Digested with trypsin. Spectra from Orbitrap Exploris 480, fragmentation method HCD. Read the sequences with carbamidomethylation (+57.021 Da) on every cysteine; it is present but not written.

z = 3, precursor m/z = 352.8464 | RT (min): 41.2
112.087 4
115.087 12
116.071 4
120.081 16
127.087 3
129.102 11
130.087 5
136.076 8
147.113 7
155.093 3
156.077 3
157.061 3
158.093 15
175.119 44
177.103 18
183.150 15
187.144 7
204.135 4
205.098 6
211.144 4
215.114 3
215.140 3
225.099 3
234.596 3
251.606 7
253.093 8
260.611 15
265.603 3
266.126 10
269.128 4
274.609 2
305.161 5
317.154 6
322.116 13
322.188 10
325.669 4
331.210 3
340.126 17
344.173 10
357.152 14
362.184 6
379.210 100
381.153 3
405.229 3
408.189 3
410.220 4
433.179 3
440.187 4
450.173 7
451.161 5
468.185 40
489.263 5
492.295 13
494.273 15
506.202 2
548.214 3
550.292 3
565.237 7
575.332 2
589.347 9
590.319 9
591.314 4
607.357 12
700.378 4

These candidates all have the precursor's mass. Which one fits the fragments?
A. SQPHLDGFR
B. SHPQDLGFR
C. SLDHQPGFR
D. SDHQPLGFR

D = SDHQPLGFR.

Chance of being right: 0.99
Ions assigned: R-NH3 immonium at 112.087, F immonium at 120.081, y1-NH3+ at 158.093, y1+ at 175.119, int(GF-CO) at 177.103, int(PL-CO) at 183.150, int(GF) at 205.098, int(PL) at 211.144, int(DH-CO) at 225.099, b4++ at 234.596, int(DH) at 253.093, int(HQ) at 266.126, b5-NH3++ at 274.609, y2-NH3+ at 305.161, b3-H2O+ at 322.116, y2+ at 322.188, b3+ at 340.126, y3-NH3+ at 362.184, y3+ at 379.210, int(DHQ) at 381.153, a4+ at 440.187, b4-H2O+ at 450.173, b4-NH3+ at 451.161, b4+ at 468.185, y4+ at 492.295, b5-NH3+ at 548.214, b5+ at 565.237, y5+ at 589.347, y6-NH3+ at 700.378